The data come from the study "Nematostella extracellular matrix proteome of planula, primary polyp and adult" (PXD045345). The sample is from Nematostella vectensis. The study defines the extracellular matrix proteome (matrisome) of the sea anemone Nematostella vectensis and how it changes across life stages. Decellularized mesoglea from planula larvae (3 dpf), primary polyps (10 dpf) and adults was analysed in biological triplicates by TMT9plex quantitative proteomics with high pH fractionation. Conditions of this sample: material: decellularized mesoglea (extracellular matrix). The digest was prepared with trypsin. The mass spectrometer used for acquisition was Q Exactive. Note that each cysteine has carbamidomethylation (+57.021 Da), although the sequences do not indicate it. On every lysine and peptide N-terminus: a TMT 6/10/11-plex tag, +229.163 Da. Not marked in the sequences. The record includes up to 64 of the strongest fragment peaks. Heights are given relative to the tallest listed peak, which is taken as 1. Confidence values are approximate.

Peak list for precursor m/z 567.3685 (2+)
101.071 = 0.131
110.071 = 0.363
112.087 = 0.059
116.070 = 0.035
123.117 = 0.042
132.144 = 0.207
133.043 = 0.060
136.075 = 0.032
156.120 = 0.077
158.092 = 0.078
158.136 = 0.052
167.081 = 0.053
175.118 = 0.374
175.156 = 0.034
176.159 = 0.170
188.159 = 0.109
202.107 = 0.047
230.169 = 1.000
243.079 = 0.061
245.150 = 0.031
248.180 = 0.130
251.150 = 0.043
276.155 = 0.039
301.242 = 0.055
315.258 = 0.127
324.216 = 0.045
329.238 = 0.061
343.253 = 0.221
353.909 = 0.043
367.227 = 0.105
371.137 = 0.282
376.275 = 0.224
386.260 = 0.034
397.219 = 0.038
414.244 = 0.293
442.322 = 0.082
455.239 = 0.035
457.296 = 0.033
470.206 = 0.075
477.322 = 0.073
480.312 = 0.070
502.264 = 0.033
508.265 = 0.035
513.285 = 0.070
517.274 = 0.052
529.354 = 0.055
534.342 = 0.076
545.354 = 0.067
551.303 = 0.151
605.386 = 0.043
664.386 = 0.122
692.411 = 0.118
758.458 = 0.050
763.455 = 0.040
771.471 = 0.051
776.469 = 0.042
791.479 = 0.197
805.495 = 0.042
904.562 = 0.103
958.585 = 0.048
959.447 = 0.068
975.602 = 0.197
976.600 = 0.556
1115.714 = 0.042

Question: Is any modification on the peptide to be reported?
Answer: No modifications to list.

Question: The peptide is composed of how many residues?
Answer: 7 residues long.

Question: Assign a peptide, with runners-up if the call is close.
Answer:
  LVSAGTK, 0.99

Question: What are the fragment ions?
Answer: cleaved tag at 230.169; a1 at 315.258; b1 at 343.253; y1 at 376.275; b2 at 442.322; y2 at 477.322; b3 at 529.354; y3 at 534.342; y5 at 692.411; b6 at 758.458; y6 at 791.479

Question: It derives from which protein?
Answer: HECT-type E3 ubiquitin transferase (NEMVEDRAFT_v1g170394, A7SGI6), residues 1465 to 1471.

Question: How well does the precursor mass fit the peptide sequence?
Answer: With a calculated m/z of 567.3684, the error comes to +0.3 ppm.

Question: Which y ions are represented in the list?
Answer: y1, y2, y3, y5 and y6.